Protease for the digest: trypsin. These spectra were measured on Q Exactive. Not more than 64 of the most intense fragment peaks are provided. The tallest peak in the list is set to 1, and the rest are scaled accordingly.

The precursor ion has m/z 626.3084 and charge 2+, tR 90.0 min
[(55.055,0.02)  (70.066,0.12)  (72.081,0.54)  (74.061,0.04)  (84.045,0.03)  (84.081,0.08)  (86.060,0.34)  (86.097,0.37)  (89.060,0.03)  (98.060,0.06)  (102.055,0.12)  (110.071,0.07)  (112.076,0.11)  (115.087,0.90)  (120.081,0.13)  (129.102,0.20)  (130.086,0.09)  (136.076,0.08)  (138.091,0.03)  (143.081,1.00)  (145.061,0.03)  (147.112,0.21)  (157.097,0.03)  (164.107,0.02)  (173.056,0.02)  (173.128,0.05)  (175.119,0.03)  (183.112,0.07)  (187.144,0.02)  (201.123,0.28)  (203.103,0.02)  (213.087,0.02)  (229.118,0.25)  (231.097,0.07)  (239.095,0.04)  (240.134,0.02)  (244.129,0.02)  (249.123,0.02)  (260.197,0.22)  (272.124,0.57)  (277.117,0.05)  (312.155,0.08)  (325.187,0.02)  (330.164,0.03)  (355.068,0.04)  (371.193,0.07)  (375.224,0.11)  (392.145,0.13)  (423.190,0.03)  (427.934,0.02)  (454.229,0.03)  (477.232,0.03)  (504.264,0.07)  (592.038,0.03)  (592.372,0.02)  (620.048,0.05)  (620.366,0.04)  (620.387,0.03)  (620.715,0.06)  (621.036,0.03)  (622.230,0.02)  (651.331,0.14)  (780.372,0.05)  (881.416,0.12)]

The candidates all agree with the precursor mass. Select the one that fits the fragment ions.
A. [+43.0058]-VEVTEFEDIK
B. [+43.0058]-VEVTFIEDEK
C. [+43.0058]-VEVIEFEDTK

A, peptide [+43.0058]-VEVTEFEDIK. How many b and y ions match? 10 for A, 6 for B and 5 for C.

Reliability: strong, 85%
Matched peaks:
143.081  b1
115.087  a1
272.124  b2
72.081  immonium V
86.097  immonium L/I
201.123  internal-VT
229.118  internal-EV
260.197  y2
147.112  y1
129.102  y1-H2O
651.331  y5
120.081  immonium F
392.145  internal-FED
881.416  y7
102.055  immonium E
375.224  y3
130.086  y1-NH3
312.155  internal-EVT-H2O
84.081  immonium K-NH3
504.264  y4
183.112  internal-VT-H2O
371.193  b3
231.097  internal-TE
173.128  internal-VT-CO
277.117  internal-EF
780.372  y6
74.061  immonium T
84.045  immonium E-H2O
454.229  b4-H2O
330.164  internal-EVT
477.232  internal-VTEF
244.129  a2
249.123  internal-EF-CO
203.103  internal-TE-CO
213.087  internal-TE-H2O